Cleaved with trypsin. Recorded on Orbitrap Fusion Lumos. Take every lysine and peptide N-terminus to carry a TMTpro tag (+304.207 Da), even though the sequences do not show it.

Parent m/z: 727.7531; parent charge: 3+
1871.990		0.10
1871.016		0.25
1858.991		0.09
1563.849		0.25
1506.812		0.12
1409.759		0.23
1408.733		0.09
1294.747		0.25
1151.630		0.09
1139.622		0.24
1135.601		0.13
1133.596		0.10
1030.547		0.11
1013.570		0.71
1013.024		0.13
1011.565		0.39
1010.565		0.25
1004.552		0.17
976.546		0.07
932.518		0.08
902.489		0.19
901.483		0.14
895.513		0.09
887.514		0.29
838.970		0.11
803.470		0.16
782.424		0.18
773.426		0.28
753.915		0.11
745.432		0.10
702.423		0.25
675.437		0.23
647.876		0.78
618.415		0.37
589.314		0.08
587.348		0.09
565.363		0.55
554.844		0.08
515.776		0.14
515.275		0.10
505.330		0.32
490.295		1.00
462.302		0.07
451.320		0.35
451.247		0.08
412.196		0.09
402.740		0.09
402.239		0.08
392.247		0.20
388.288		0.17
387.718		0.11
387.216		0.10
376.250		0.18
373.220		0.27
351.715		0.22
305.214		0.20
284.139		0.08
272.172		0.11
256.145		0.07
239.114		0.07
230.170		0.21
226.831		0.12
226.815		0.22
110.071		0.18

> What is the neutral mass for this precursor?
2180.237 Da. Working: subtract the proton mass 1.00728 from the m/z, then multiply by 3.

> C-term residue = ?
R = arginine.

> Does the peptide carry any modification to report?
Negative.

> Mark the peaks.
y2: 272.172
whole tag: 305.214
b1: 392.247
b2: 505.330
y6(2+): 554.844
b3: 618.415
y8(2+): 647.876
b4: 675.437
y10(2+): 753.915
y11-H2O(2+): 773.426
y11(2+): 782.424
y12(2+): 838.970
b6: 887.514
y13(2+): 895.513
y8: 1294.747
y9: 1409.759
y10: 1506.812
y11: 1563.849

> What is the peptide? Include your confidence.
{"SLIGPDGEQYKLPR": "99%"}
Probable second peptide in the scan: ANPWQQFAETHNK [z=3] - y1 451.320, b2 490.295, y2 565.363, b3 587.348, y3 702.423, y4 803.470, b5 901.483, y5 932.518